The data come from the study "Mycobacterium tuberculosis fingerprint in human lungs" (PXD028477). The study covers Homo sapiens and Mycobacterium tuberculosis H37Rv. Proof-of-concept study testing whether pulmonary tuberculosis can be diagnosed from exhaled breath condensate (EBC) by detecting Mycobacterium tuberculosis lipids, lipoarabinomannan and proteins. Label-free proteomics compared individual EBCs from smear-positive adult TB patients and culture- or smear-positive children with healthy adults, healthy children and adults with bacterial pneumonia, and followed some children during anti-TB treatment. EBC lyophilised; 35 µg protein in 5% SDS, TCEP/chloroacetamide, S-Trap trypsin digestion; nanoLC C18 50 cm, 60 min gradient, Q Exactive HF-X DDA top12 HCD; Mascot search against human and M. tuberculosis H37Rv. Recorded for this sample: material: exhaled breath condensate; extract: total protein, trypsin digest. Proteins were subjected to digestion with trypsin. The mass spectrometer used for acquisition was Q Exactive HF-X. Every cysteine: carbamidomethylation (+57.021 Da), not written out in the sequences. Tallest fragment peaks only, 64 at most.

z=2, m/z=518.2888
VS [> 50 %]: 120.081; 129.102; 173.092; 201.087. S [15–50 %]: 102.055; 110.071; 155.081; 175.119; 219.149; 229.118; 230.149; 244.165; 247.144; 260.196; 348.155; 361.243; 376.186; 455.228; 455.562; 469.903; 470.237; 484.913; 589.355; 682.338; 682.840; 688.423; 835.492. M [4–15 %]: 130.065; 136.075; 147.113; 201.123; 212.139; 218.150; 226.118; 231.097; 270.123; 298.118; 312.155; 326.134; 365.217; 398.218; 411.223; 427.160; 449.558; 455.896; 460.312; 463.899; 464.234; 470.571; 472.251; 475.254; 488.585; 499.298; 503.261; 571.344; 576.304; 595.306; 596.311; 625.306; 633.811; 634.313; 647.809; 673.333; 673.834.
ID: AEFVEVTKL
ID confidence: 0.99
Mods: none
Elemental formula: C48H78N10O15
Monoisotopic mass: 1034.5648 Da
Mass error: -1.7 ppm
Matched intensity: 40%
Bonds covered: 6 of 8
Protein match: Albumin (ALB, P02769)
Protein positions: 249-257
Measured neutral mass: 1034.563 Da
Termini: one end was not made by the enzyme
Peak annotations:
102.06  immonium E
120.08  immonium F
173.09  a(2)
201.09  b(2)
260.20  y(2)
348.16  b(3)
361.24  y(3)
376.19  internal EFV
460.31  y(4)
475.25  internal FVEV
571.34  y(5)-H2O
589.36  y(5)
688.42  y(6)
835.49  y(7)